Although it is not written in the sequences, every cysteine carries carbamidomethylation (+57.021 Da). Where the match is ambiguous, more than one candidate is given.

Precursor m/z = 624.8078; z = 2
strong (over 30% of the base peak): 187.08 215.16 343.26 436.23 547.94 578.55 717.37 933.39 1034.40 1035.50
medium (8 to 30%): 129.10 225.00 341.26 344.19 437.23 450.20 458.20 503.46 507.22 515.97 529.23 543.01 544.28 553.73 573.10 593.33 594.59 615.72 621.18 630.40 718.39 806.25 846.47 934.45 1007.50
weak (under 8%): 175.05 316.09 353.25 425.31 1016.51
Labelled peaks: y1 at 175.05 | a2 at 187.08 | b2 at 215.16 | y3 at 343.26 | y4 at 458.20 | y5 at 529.23 | precursor-H2O(2+) at 615.72 | y6 at 630.40 | y7 at 717.37 | y7+i at 718.39 | y8 at 846.47 | y9 at 933.39 | y9+i at 934.45 | y10-H2O at 1016.51 | y10 at 1034.40 | y10+i at 1035.50
What it could be:
  TLTSESTADPAR	very strong, 99%
Theoretical neutral mass: 1247.5994 Da; Precursor mass error: +1.4 ppm; Intensity explained: 58%; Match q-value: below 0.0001; Measured neutral mass: 1247.601 Da

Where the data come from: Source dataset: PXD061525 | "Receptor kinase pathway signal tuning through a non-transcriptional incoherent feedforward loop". The sample comes from Arabidopsis thaliana. Sample conditions: treatment: CLE45 peptide; material: roots; dose: 20 nM; time: 3 h treatment; extract: anti-GFP immunoprecipitate, gel lane 15-250 kDa. Digest: trypsin. Measured on Orbitrap Fusion. Fragment tolerance: 0.5 m/z.